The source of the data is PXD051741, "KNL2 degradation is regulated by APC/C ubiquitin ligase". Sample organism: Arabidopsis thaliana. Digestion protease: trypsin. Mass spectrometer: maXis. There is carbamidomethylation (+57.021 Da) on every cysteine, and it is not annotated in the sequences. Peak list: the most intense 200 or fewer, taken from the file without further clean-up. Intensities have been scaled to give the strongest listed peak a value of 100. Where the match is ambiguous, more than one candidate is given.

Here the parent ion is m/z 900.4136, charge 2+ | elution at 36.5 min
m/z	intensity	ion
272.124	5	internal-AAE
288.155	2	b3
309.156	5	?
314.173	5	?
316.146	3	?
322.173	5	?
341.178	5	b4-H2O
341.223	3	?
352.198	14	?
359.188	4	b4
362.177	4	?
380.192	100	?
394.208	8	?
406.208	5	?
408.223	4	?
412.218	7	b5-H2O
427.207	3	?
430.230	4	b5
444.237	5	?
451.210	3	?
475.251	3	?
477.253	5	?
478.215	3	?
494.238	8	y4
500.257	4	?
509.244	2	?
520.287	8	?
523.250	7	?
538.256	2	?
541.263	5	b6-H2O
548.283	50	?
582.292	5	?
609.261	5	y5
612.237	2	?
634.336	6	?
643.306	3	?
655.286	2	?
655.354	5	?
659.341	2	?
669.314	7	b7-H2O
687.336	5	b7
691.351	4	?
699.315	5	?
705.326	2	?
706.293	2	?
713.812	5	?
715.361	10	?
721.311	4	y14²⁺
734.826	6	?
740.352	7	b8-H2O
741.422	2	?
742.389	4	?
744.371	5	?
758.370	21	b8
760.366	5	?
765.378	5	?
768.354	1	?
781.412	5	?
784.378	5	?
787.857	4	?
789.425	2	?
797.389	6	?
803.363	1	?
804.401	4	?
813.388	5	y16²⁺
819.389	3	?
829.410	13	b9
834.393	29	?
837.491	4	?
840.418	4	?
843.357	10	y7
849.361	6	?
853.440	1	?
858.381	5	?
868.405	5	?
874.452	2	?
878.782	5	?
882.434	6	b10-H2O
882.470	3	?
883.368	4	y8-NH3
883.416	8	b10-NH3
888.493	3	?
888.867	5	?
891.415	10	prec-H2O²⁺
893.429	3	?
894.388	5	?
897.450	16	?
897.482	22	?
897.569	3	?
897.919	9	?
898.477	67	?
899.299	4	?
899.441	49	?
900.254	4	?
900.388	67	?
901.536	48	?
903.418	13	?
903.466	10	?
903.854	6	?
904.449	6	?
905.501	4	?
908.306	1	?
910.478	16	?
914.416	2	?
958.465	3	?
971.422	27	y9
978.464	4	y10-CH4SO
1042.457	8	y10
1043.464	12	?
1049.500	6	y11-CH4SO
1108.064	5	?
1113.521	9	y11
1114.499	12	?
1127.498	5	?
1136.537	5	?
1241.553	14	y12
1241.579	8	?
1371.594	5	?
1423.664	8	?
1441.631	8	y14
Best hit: SSLAAEQAAAGSFDTAM[+15.9949]R (prob. 99%)
Monoisotopic mass: 1798.8156 Da
Precursor mass error: -1.6 ppm
Explained intensity: 21%
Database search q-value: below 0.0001